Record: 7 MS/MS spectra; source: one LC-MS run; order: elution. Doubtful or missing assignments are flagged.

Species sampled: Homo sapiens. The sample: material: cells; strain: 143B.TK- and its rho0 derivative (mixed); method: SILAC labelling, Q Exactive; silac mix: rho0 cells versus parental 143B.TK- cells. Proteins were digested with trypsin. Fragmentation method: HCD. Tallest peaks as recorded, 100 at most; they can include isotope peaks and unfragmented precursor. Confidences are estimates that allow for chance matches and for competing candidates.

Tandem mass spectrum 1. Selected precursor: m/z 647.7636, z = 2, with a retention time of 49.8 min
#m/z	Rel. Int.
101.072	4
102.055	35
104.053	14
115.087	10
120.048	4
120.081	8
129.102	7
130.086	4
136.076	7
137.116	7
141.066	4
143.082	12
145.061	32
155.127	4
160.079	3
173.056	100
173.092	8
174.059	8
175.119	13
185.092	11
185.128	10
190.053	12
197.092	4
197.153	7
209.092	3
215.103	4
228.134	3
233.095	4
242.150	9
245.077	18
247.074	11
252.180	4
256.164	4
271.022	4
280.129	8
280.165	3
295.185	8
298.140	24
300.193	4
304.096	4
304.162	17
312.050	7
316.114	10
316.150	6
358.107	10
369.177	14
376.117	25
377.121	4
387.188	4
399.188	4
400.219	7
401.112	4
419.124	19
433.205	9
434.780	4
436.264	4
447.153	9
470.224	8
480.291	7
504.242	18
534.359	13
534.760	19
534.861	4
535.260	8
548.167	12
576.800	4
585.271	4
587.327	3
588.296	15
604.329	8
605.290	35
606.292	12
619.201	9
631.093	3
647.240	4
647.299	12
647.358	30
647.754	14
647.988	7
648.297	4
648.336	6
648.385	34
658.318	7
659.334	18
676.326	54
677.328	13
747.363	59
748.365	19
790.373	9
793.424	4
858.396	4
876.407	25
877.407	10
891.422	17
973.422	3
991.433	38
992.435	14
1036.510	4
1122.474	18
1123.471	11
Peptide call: [+43.0058]-EMDEAATAEER (confident, 99%)
Elemental formula: C49H79N15O24S
Explained intensity: 60%
Protein: Eukaryotic translation initiation factor 4 gamma 1 (EIF4G1, Q04637)
What each peak is:
mz,ion
173.056,b1
747.363,y7
676.326,y6
991.433,y9
605.290,y5
102.055,imm E
145.061,a1
376.117,int MDE
876.407,y8
419.124,b3
748.365,y7 M+1
504.242,y4
1122.474,y10
245.077,int DE
304.162,y2
104.053,imm M
992.435,y9 M+1
175.119,y1
677.328,y6 M+1
143.082,int AA
548.167,b4
606.292,y5 M+1
1123.471,y10 M+1
247.074,int MD
316.114,int DEA
877.407,y8 M+1
115.087,int AA-CO
358.107,int MDE-H2O
619.201,b5
447.153,int MDEA
433.205,y3
174.059,b1 M+1
173.092,int AT
658.318,y6-H2O
304.096,b2
377.121,int MDE M+1
858.396,y8-H2O
401.112,b3-H2O
973.422,y9-H2O

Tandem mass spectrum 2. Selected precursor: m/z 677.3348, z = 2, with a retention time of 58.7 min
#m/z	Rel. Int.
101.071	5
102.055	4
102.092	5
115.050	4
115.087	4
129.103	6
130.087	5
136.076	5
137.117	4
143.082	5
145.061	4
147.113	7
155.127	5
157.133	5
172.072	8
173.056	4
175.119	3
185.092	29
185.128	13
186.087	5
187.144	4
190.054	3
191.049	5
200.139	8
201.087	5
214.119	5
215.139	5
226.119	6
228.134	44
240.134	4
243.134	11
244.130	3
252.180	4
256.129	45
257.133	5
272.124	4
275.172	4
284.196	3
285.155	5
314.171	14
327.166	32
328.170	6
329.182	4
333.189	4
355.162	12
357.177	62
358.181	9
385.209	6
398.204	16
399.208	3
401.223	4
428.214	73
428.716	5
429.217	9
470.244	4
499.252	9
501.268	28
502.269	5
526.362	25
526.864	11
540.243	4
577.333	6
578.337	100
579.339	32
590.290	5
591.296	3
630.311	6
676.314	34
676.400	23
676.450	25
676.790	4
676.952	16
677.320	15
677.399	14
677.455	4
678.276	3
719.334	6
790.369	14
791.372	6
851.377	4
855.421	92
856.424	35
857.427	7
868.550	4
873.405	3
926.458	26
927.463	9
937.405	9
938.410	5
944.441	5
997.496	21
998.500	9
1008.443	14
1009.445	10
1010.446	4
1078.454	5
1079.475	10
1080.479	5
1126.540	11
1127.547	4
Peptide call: [+43.0058]-AIEAAPQEPEQK (confident, 99%)
Elemental formula: C57H92N16O22
Explained intensity: 46%
Protein: FLYWCH family member 2 (FLYWCH2, Q96CP2)
What each peak is:
mz,ion
855.421,y7
428.214,b4
357.177,b3
228.134,b2
856.424,y7 M+1
501.268,y4
926.458,y8
997.496,y9
314.171,int IEA
355.162,int PQE
243.134,int IE
1126.540,y10
358.181,b3 M+1
499.252,b5
927.463,y8 M+1
429.217,b4 M+1
998.500,y9 M+1
200.139,a2
147.113,y1
857.427,y7 M+2
226.119,int PQ
129.103,y1-H2O
385.209,int IEAA
630.311,y5
215.139,int IE-CO
502.269,y4 M+1
143.082,int AA
101.071,imm Q
201.087,int EA
130.087,y1-NH3
272.124,int EAA
115.050,b1
275.172,y2
102.055,imm E
115.087,int AA-CO
1127.547,y10 M+1
240.134,int AAP
329.182,a3

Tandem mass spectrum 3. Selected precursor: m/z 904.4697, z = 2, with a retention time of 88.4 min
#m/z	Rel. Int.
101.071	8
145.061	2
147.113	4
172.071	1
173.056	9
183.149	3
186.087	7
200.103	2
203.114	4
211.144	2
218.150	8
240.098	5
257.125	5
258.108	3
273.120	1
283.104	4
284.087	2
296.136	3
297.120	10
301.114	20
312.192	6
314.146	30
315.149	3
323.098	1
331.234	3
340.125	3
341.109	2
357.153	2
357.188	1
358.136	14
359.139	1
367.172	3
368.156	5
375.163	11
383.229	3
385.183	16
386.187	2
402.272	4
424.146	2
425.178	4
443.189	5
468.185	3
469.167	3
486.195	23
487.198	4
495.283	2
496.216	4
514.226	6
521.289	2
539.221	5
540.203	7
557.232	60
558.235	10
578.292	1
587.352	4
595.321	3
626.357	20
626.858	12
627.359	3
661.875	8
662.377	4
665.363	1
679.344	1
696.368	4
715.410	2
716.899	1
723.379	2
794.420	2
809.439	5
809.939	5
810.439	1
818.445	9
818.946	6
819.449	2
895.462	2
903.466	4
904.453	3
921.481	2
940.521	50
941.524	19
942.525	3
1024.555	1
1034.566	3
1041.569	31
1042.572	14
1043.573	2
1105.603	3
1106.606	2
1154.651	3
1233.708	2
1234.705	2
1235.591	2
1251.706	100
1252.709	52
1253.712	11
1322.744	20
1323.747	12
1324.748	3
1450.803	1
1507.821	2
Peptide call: [+43.0058]-EQGQAPITPQQGQALAK (confident, 99%)
Elemental formula: C76H126N24O27
Explained intensity: 86%
Protein: Rho-related GTP-binding protein RhoG (RHOG, P84095)
What each peak is:
mz,ion
1251.706,y12
557.232,b5
1252.709,y12 M+1
940.521,y9
1041.569,y10
314.146,int QGQ
486.195,b4
301.114,b2
626.357,y12++
1322.744,y13
941.524,y9 M+1
385.183,int QGQA
1042.572,y10 M+1
358.136,b3
626.858,y12++ M+1
1323.747,y13 M+1
1253.712,y12 M+2
558.235,b5 M+1
173.056,b1
818.445,y16++
661.875,y13++
101.071,imm Q
218.150,y2
186.087,int QG
540.203,b5-NH3
312.192,int PIT
818.946,y16++ M+1
809.939,y16-H2O++ M+1
809.439,y16-H2O++
539.221,b5-H2O
257.125,int QQ
587.352,y6
662.377,y13++ M+1
147.113,y1
283.104,b2-H2O
402.272,y4
487.198,b4 M+1
331.234,y3
468.185,b4-H2O
942.525,y9 M+2
383.229,int APIT
315.149,int QGQ M+1
627.359,y12++ M+2
183.149,int PI-CO
469.167,b4-NH3
1154.651,y11
1324.748,y13 M+2
340.125,b3-H2O
715.410,y7
200.103,int QA
341.109,b3-NH3
211.144,int PI
145.061,a1
895.462,prec-H2O++
1043.573,y10 M+2
819.449,y16++ M+2
1507.821,y15
284.087,b2-NH3
386.187,int QGQA M+1
521.289,y10++
810.439,y16-H2O++ M+2
359.139,b3 M+1
716.899,y14-H2O++
1450.803,y14
273.120,a2
665.363,int PITPQQ

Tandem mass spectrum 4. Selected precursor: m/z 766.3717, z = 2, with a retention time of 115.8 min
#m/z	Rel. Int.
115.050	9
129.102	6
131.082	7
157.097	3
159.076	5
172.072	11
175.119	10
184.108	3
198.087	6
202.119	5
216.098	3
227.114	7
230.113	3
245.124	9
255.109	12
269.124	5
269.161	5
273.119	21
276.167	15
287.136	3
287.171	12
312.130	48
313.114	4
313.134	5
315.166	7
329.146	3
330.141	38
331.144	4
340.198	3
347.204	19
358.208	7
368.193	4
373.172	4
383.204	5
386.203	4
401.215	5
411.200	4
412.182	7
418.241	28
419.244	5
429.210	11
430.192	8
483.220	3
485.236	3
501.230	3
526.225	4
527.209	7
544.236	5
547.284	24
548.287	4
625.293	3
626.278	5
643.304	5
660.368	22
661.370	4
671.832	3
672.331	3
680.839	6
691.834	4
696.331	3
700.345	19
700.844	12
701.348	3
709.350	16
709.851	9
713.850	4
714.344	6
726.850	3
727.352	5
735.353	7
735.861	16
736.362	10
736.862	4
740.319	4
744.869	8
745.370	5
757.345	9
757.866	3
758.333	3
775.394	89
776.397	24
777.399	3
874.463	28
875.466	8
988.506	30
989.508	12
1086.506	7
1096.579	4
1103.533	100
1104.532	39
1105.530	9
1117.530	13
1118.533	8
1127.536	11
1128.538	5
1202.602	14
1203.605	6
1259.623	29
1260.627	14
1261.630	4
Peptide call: [+43.0058]-AGTGVDNVDLEAATR (confident, 99%)
Elemental formula: C61H102N20O26
Explained intensity: 78%
Protein: D-3-phosphoglycerate dehydrogenase (PHGDH, O43175)
What each peak is:
mz,ion
1103.533,y10
775.394,y7
312.130,b4-H2O
1104.532,y10 M+1
330.141,b4
988.506,y9
1259.623,y12
874.463,y8
418.241,y4
776.397,y7 M+1
547.284,y5
660.368,y6
273.119,b3
347.204,y3
700.345,y14-H2O++
709.350,y14++
276.167,y2
1260.627,y12 M+1
1202.602,y11
989.508,y9 M+1
255.109,b3-H2O
700.844,y14-H2O++ M+1
429.210,b5
172.072,b2
175.119,y1
1105.530,y10 M+2
709.851,y14++ M+1
115.050,b1
245.124,a3
757.345,b8
875.466,y8 M+1
315.166,int GTGV
131.082,int GT-CO
1086.506,y10-NH3
198.087,int GTG-H2O
680.839,y13++
1203.605,y11 M+1
129.102,int GV-CO
401.215,y4-NH3
159.076,int GT
544.236,b6
419.244,y4 M+1
313.134,b4-H2O M+1
740.319,b8-NH3
661.370,y6 M+1
331.144,b4 M+1
548.287,y5 M+1
526.225,b6-H2O
1261.630,y12 M+2
411.200,b5-H2O
373.172,int TGVD
671.832,y13-H2O++
777.399,y7 M+2
701.348,y14-H2O++ M+2
672.331,y13-H2O++ M+1
329.146,int VDN
216.098,int GTG
157.097,int GV

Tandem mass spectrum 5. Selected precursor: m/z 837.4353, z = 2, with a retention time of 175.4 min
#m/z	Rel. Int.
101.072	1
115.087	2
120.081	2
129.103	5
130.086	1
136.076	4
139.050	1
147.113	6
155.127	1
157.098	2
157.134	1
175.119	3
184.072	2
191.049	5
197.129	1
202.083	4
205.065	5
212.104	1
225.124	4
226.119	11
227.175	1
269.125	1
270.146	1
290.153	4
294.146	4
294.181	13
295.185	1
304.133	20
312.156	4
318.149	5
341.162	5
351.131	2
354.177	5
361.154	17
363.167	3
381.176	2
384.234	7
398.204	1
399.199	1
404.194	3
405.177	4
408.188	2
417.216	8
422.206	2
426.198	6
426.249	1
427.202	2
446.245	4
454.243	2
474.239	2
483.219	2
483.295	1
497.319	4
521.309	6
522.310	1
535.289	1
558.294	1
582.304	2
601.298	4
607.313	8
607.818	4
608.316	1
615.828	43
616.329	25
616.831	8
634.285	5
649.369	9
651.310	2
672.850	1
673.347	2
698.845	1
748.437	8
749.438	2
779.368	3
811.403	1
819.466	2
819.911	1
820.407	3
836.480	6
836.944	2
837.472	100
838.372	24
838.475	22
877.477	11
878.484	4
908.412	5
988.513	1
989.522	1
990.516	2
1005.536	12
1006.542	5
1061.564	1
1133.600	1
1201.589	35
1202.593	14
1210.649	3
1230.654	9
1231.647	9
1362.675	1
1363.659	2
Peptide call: Q[+0.9840]LSNPQQEVQNIFK (possible, 60%) / QLSNPQQEVQNIFK via the M+1 peak (unlikely, 25%)
Protein: AP-2 complex subunit alpha-2 (AP2A2, O94973)
What each peak is, taking the likeliest candidate:
mz,ion
615.828,y10++
616.329,y10++ M+1
294.181,y2
1005.536,y8
877.477,y7
1230.654,y10
649.369,y5
1231.647,y10 M+1
607.313,y10-NH3++
616.831,y10++ M+2
748.437,y6
521.309,y4
147.113,y1
426.198,b4-H2O
908.412,b8-H2O
129.103,y1-H2O
354.177,int PQQ
1006.542,y8 M+1
607.818,y10-NH3++ M+1
312.156,b3-H2O
878.484,y7 M+1
225.124,b2-H2O
779.368,b7-H2O
427.202,b4-H2O M+1
483.219,int PQQE
749.438,y6 M+1
120.081,imm F
1363.659,b12-NH3
651.310,b6-H2O
673.347,y11++ M+1
1133.600,y9
101.072,imm Q
1362.675,b12-H2O
295.185,y2 M+1
522.310,y4 M+1
608.316,y10-NH3++ M+2
988.513,y8-NH3
672.850,y11++
130.086,y1-NH3
989.522,y8-NH3 M+1
558.294,y9-H2O++

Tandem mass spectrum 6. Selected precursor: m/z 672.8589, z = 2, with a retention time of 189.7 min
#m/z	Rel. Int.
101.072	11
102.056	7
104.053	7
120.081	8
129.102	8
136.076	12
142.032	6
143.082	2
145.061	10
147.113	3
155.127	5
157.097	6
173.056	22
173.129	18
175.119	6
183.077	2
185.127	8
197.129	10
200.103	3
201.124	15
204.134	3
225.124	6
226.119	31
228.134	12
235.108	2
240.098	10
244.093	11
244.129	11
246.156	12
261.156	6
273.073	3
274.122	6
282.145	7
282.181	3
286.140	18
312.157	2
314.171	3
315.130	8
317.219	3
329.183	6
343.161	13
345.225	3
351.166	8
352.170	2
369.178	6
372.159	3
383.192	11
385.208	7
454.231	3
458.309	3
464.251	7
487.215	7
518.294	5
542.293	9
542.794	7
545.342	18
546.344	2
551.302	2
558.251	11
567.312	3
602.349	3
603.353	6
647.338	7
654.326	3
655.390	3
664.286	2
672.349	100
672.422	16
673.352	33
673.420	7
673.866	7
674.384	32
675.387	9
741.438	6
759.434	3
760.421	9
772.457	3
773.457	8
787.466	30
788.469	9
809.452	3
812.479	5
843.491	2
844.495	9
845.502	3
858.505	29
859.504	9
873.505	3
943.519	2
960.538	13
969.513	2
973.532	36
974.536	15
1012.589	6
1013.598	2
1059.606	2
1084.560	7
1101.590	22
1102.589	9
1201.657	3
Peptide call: [+43.0058]-TVQDALESLVAR (confident, 99%)
Elemental formula: C56H97N17O21
Explained intensity: 37%
Protein: Ubiquitin carboxyl-terminal hydrolase 10 (USP10, Q14694)
What each peak is:
mz,ion
973.532,y9
226.119,b2-H2O
787.466,y7
858.505,y8
1101.590,y10
545.342,y5
974.536,y9 M+1
343.161,int VQD
246.156,y2
558.251,b5
101.072,imm Q
244.129,b2
145.061,b1
542.293,y10-H2O++
1102.589,y10 M+1
859.504,y8 M+1
788.469,y7 M+1
315.130,int QDA
487.215,b4
102.056,imm E
542.794,y10-H2O++ M+1
1084.560,y10-NH3
329.183,y6-NH3++
175.119,y1
345.225,y3
314.171,int ALE
458.309,y4
551.302,y10++
546.344,y5 M+1

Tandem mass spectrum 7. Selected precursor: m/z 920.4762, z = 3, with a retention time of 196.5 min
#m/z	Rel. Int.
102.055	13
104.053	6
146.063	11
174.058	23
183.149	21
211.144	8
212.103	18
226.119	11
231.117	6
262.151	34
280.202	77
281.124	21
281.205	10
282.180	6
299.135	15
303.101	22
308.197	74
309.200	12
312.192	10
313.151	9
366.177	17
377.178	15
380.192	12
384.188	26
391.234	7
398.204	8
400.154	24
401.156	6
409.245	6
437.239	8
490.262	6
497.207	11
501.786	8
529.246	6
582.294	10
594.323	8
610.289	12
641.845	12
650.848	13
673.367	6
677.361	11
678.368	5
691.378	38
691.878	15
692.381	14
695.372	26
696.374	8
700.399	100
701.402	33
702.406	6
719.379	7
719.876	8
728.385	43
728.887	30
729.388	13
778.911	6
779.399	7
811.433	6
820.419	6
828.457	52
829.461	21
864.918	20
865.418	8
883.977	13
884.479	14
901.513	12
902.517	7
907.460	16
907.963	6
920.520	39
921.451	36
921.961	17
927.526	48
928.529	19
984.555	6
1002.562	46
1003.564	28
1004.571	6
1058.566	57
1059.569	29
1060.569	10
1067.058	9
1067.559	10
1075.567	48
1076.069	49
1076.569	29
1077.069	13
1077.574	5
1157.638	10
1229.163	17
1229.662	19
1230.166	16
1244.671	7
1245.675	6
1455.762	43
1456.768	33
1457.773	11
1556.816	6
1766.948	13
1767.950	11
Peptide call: [+42.0106]-MEPPIPQSAPLTPNSVMVQPLLDSR (confident, 99%)
Elemental formula: C121H199N31O38S2
Explained intensity: 71%
Protein: Protein sprouty homolog 4 (SPRY4, Q9C004)
What each peak is:
mz,ion
700.399,y6
308.197,int PPI
1058.566,y9
828.457,y7
1076.069,y20++ M+1
1075.567,y20++
927.526,y8
1455.762,y13
728.385,y13++
262.151,y2
701.402,y6 M+1
1456.768,y13 M+1
728.887,y13++ M+1
1076.569,y20++ M+2
1059.569,y9 M+1
384.188,int PQSA
400.154,b3
174.058,b1
303.101,b2
829.461,y7 M+1
183.149,int PI-CO
281.124,int PNS-H2O
1229.662,y23++ M+1
928.529,y8 M+1
212.103,int PN
1229.163,y23++
1230.166,y23++ M+2
299.135,int PNS
377.178,y3
884.479,y16++ M+1
1766.948,y16
883.977,y16++
102.055,imm E
729.388,y13++ M+2
1077.069,y20++ M+3
309.200,int PPI M+1
610.289,b5
1767.950,y16 M+1
497.207,b4
226.119,int PQ
1457.773,y13 M+2
146.063,a1
312.192,int PLT
1060.569,y9 M+2
1157.638,y10
582.294,a5
1067.559,y20-NH3++ M+1
1067.058,y20-NH3++
313.151,int PQS
398.204,int PNSV
719.876,y13-NH3++
211.144,int PI
594.323,int PIPQSA
437.239,int EPPI
719.379,y13-H2O++
1244.671,y11
231.117,int VM
104.053,imm M
401.156,b3 M+1
778.911,y14++
409.245,int PLTP
811.433,y7-NH3
282.180,int APL
1556.816,y14
702.406,y6 M+2
490.262,y4
529.246,int PNSVM
1245.675,y11 M+1